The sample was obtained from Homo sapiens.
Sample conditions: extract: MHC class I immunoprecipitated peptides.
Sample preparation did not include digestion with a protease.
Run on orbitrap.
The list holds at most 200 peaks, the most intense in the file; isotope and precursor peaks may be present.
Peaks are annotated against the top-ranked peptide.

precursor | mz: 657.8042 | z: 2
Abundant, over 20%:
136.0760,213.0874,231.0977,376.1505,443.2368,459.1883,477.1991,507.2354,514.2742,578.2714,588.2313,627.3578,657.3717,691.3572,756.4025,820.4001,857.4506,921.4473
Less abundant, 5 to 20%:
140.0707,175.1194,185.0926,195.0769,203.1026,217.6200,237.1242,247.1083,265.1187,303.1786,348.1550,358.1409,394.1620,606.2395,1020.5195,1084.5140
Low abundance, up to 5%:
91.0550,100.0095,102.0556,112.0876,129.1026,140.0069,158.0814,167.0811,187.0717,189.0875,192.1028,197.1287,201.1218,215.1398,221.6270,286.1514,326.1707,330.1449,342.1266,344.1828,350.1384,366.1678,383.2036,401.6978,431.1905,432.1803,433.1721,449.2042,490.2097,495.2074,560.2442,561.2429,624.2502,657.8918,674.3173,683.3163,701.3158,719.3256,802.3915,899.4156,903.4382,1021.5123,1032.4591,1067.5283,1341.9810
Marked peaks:
175.1194	y1
303.1786	y2
507.2354	y4
578.2714	y5
691.3572	y6
820.4001	y7
921.4473	y8
1084.5140	y9
231.0977	b2
394.1620	b3
495.2074	b4
624.2502	b5
286.1514	y2-NH3
443.2368	y4-CH4SO
490.2097	y4-NH3
514.2742	y5-CH4SO
627.3578	y6-CH4SO
756.4025	y7-CH4SO
802.3915	y7-H2O
401.6978	y7-H2O^2
857.4506	y8-CH4SO
903.4382	y8-H2O
1020.5195	y9-CH4SO
213.0874	b2-H2O
376.1505	b3-H2O
477.1991	b4-H2O
606.2395	b5-H2O
719.3256	b6-H2O
102.0556	a1
203.1026	a2
366.1678	a3
237.1242	int(TY-CO)
247.1083	int(TY-H2O)
265.1187	int(TY)
326.1707	int(TEI-H2O)
344.1828	int(TEI)
112.0876	R-NH3 immonium
136.0760	Y immonium
Interpretation: ETYTEIAGM[+15.9949]QR
Probability correct: 0.99
Alternatives: n/a
Formula: C54H87N15O21S
Intensity explained: 78%
Backbone bonds with an ion: 8 of 10
From protein: Intermembrane lipid transfer protein VPS13B (VPS13B, Q7Z7G8)
Location: 522-532
Neutral mass: 1313.594 Da